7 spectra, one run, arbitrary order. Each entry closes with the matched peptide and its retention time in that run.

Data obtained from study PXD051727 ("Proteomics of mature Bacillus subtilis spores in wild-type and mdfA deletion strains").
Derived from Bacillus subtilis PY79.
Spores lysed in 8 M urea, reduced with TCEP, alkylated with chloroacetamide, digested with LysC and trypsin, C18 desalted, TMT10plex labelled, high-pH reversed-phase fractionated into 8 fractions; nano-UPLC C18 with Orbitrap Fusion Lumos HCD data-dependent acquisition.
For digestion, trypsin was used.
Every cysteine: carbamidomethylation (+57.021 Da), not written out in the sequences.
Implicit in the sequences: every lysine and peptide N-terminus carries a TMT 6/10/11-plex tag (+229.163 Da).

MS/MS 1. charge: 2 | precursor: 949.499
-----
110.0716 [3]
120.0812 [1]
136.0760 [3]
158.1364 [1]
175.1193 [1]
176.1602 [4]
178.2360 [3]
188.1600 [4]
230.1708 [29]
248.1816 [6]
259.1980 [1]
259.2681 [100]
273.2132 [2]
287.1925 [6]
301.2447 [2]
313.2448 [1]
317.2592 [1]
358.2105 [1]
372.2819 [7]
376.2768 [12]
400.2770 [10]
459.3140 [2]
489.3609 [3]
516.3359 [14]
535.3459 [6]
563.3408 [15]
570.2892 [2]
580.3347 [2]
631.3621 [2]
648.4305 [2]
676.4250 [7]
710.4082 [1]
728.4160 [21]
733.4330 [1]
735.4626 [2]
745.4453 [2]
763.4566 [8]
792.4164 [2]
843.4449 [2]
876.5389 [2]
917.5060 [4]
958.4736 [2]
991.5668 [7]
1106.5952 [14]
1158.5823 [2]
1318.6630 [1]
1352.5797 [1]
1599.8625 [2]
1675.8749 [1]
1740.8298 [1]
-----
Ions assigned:
  136.0760 immonium Y
  230.1708 whole tag
  259.1980 a1
  287.1925 b1
  372.2819 a2
  376.2768 y1
  400.2770 b2
  459.3140 y2-CH4SO
  516.3359 y3-CH4SO
  535.3459 a3
  563.3408 b3
  580.3347 y3
  631.3621 y4-CH4SO
  648.4305 a4
  676.4250 b4
  728.4160 y5-CH4SO
  735.4626 a5
  745.4453 b5-H2O
  763.4566 b5
  792.4164 y5
  843.4449 y6-CH4SO
  876.5389 b6
  917.5060 precursor-CH4SO^2
  958.4736 y7-CH4SO
  991.5668 b7
  1106.5952 b8
  1158.5823 y9-CH4SO
Candidate: GLYLSIDDPDGM(ox)K (very high)
Recorded at 76.6 min

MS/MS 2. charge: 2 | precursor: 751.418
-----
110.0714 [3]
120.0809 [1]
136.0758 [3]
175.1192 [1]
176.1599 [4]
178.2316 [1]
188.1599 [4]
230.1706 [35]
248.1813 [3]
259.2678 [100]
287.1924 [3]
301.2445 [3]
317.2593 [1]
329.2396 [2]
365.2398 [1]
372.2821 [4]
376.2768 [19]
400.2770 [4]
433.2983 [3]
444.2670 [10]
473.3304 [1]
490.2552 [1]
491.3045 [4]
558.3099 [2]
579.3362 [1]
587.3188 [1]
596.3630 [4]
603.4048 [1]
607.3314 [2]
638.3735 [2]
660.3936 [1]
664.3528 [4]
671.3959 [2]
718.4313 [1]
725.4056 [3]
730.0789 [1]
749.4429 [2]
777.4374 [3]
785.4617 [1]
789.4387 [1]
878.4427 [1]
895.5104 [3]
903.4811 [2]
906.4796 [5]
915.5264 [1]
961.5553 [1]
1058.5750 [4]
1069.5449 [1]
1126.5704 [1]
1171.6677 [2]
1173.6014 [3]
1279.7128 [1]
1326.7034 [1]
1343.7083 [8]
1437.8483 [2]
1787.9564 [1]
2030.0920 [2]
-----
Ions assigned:
  136.0758 immonium Y
  230.1706 whole tag
  301.2445 a1
  329.2396 b1
  376.2768 y1
  433.2983 y2
  444.2670 b2
  579.3362 a3
  596.3630 y3
  607.3314 b3
  664.3528 b4
  725.4056 y4
  749.4429 a5
  777.4374 b5
  895.5104 y6
  906.4796 b6
  1058.5750 y7
  1069.5449 b7
  1126.5704 b8
  1173.6014 y8
Candidate: VDYGLEYGK (very high)
Recorded at 57.1 min

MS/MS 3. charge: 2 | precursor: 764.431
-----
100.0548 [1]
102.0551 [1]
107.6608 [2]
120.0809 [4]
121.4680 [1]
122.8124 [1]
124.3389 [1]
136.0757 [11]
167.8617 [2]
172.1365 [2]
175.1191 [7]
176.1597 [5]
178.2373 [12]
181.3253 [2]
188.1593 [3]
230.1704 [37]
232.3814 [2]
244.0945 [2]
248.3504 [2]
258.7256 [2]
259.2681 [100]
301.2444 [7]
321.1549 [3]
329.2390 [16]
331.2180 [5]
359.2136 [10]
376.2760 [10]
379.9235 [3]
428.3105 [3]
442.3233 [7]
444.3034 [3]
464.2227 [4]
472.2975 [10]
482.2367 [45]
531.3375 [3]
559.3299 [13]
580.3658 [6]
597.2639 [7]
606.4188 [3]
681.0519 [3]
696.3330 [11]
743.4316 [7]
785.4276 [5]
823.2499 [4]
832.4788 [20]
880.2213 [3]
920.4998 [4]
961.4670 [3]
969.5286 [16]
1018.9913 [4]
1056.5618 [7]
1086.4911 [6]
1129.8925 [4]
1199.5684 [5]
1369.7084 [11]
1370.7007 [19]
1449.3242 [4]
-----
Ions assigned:
  102.0551 immonium E
  120.0809 immonium F
  136.0757 immonium Y
  230.1704 whole tag
  331.2180 a1
  359.2136 b1
  376.2760 y1
  444.3034 a2
  472.2975 b2
  531.3375 a3
  559.3299 b3
  580.3658 y3
  743.4316 y4
  785.4276 b5
  969.5286 y6
  1056.5618 y7
Candidate: ELSPEYGFK (high)
Recorded at 117.2 min

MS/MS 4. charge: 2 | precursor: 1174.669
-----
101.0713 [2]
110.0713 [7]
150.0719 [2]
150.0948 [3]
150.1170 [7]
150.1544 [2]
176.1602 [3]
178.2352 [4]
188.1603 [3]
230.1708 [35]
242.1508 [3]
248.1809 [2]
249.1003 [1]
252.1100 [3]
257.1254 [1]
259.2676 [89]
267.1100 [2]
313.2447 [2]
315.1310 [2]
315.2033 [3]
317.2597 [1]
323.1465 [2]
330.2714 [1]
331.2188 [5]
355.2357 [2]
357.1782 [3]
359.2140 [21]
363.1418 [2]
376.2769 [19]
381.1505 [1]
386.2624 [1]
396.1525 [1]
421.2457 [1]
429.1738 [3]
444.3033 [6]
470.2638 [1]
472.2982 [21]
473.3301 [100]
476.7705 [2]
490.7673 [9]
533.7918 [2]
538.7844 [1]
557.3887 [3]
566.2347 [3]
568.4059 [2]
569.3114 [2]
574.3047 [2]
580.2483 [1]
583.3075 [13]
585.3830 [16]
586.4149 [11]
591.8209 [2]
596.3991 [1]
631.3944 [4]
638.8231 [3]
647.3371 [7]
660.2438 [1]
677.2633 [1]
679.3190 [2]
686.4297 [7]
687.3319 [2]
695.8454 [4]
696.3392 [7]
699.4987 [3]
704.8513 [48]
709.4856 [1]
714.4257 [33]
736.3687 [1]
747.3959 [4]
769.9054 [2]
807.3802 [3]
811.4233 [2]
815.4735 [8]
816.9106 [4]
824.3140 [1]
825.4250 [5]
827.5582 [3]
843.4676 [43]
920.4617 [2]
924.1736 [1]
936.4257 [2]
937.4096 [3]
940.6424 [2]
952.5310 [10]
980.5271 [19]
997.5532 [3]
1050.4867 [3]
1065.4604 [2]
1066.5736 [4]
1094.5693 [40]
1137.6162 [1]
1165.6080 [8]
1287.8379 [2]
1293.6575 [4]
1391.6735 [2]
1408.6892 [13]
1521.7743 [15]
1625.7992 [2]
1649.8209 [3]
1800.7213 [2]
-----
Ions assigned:
  101.0713 immonium Q
  110.0713 immonium H
  230.1708 whole tag
  242.1508 int. IQ
  249.1003 int. EH-H2O
  252.1100 int. HN
  267.1100 int. EH
  315.1310 int. AQD
  323.1465 int. HNA
  331.2188 a1
  355.2357 int. IQI
  357.1782 int. QDI
  359.2140 b1
  363.1418 int. EHN-H2O
  376.2769 y1
  381.1505 int. EHN
  396.1525 int. EEH
  429.1738 int. NAQD
  444.3033 a2
  470.2638 int. DIQI
  472.2982 b2
  473.3301 y2
  557.3887 a3
  568.4059 y3-H2O
  574.3047 b8-H2O^2
  583.3075 b8^2
  585.3830 b3
  586.4149 y3
  638.8231 b9-NH3^2
  647.3371 b9^2
  686.4297 a4
  695.8454 b10-H2O^2
  696.3392 b10-NH3^2
  699.4987 y4
  704.8513 b10^2
  714.4257 b4
  815.4735 a5
  816.9106 b12-NH3^2
  825.4250 b12^2
  827.5582 y5
  843.4676 b5
  940.6424 y6
  952.5310 a6
  980.5271 b6
  1066.5736 a7
  1094.5693 b7
  1137.6162 a8
  1165.6080 b8
  1293.6575 b9
  1391.6735 b10-NH3
  1408.6892 b10
  1521.7743 b11
Candidate: ELLEEHNAQDIQIIPK (very high)
Recorded at 82.5 min

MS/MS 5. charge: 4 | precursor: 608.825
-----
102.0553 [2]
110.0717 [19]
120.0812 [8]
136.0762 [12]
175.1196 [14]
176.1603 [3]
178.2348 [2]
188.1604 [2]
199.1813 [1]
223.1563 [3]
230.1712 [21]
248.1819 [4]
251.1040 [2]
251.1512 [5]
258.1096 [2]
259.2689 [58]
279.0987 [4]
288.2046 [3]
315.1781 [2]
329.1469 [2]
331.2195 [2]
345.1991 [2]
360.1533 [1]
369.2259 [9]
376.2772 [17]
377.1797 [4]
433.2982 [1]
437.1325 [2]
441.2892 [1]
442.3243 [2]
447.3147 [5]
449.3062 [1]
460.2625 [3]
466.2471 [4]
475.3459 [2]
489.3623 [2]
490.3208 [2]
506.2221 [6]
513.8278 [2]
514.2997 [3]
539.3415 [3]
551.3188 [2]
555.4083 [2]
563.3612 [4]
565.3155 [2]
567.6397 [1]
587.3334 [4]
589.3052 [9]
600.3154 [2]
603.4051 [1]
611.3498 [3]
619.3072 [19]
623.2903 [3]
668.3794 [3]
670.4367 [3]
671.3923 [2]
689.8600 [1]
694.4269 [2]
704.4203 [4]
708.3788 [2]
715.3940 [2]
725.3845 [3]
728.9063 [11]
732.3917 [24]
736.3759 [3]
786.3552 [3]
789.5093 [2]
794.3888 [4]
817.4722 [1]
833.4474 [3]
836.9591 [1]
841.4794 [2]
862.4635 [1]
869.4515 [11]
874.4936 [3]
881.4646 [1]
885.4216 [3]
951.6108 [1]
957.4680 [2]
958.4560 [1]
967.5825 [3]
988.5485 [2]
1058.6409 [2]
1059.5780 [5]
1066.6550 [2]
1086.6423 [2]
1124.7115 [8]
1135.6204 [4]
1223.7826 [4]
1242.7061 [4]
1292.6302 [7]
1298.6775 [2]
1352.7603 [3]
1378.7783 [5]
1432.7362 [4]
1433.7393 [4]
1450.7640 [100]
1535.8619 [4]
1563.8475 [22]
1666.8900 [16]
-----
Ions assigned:
  102.0553 immonium E
  110.0717 immonium H
  120.0812 immonium F
  175.1196 y1
  223.1563 int. LH-CO
  230.1712 whole tag
  251.1512 int. LH
  331.2195 b1
  360.1533 y3-NH3
  377.1797 y3
  460.2625 b2
  506.2221 y4
  567.6397 b10^3
  587.3334 int. KND
  589.3052 b3
  611.3498 b6^2
  619.3072 y5
  708.3788 a4
  715.3940 int. QKND
  732.3917 y6
  736.3759 b4
  869.4515 y7
  1433.7393 b8-NH3
  1450.7640 b8
  1535.8619 a9
  1563.8475 b9
Candidate: TEEFQKNDLHLLESDR (very high)
Recorded at 64.3 min

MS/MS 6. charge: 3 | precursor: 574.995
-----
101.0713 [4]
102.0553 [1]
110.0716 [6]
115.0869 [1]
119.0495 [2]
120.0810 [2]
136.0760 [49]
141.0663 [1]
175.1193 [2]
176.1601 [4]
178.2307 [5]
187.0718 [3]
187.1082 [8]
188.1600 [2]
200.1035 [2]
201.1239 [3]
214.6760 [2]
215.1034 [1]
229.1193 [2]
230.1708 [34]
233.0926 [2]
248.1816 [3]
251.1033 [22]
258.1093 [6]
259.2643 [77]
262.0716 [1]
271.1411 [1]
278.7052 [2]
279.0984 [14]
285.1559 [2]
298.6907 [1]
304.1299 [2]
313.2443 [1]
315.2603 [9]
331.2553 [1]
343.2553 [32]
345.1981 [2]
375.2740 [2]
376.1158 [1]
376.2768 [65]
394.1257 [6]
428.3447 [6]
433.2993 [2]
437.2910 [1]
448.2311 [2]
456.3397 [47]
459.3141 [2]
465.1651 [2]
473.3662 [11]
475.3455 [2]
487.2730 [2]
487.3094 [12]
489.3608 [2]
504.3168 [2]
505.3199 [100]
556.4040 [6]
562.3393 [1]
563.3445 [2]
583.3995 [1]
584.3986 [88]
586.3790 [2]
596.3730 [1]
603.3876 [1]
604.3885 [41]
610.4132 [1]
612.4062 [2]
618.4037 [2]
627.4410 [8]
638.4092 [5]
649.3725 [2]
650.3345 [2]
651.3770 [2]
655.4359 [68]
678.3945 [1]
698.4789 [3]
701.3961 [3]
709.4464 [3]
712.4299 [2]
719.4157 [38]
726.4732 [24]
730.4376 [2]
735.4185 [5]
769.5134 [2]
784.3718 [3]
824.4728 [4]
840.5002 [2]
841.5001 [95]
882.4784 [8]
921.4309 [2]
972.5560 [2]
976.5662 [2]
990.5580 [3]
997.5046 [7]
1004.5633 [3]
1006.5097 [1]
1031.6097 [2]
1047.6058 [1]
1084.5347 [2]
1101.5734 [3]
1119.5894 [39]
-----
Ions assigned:
  101.0713 immonium Q
  102.0553 immonium E
  136.0760 immonium Y
  187.0718 int. AD
  187.1082 int. DV-CO
  200.1035 int. QA
  201.1239 int. VE-CO
  215.1034 int. DV
  229.1193 int. VE
  230.1708 whole tag
  251.1033 int. DY-CO
  258.1093 int. AAD
  271.1411 int. QAA
  279.0984 int. DY
  315.2603 a1
  343.2553 b1
  376.2768 y1
  394.1257 int. DYD
  428.3447 a2
  456.3397 b2
  465.1651 int. ADYD
  487.3094 y2-H2O
  505.3199 y2
  556.4040 a3
  584.3986 b3
  586.3790 y3-H2O
  604.3885 y3
  627.4410 a4
  638.4092 b4-NH3
  655.4359 b4
  698.4789 a5
  709.4464 b5-NH3
  719.4157 y4
  726.4732 b5
  824.4728 b6-NH3
  841.5001 b6
  882.4784 y5
  976.5662 a7
  997.5046 y6
  1004.5633 b7
  1101.5734 b8-H2O
  1119.5894 b8
Candidate: LIQAADYDVEK (very high)
Recorded at 67.6 min

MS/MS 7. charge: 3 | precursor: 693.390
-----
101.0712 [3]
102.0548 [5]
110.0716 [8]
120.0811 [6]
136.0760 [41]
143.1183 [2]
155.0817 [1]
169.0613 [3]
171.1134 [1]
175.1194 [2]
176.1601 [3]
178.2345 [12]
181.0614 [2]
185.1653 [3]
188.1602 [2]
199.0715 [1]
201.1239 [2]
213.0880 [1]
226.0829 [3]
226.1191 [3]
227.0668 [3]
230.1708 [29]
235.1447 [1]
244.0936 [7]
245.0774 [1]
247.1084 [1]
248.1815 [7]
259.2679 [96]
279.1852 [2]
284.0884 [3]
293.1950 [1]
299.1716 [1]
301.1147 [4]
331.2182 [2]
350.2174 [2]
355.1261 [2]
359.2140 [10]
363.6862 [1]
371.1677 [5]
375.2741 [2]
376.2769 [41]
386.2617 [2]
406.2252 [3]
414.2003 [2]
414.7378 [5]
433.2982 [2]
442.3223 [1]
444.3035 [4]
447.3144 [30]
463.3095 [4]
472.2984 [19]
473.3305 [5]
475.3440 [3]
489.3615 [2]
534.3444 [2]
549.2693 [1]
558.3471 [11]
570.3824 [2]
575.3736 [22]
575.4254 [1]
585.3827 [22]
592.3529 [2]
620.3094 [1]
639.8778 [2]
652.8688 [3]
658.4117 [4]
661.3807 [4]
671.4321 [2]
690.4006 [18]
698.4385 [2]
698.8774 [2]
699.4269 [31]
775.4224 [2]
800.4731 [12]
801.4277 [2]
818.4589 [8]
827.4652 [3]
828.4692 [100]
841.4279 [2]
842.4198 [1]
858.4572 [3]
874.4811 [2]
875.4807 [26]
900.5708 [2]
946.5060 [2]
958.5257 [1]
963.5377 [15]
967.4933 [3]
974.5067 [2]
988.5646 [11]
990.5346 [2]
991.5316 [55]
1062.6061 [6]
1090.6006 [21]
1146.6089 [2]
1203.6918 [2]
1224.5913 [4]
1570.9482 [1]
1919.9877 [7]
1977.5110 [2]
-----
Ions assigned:
  101.0712 immonium Q
  102.0548 immonium E
  136.0760 immonium Y
  143.1183 int. IG-CO
  171.1134 int. IG
  226.0829 int. NE-H2O
  230.1708 whole tag
  244.0936 int. NE
  299.1716 int. IGQ
  301.1147 int. GQD
  331.2182 a1
  359.2140 b1
  376.2769 y1
  414.2003 int. IGQD
  444.3035 a2
  447.3144 y2
  472.2984 b2
  558.3471 y3-NH3
  575.3736 y3
  585.3827 b3
  671.4321 a4
  690.4006 y4
  699.4269 b4
  800.4731 a5
  801.4277 y5-NH3
  818.4589 y5
  828.4692 b5
  858.4572 y6-NH3
  875.4807 y6
  963.5377 a6
  974.5067 b6-NH3
  988.5646 y7
  991.5316 b6
  1062.6061 a7
  1090.6006 b7
  1203.6918 b8
Candidate: EILNEYVIGQDQAK (very high)
Recorded at 77.9 min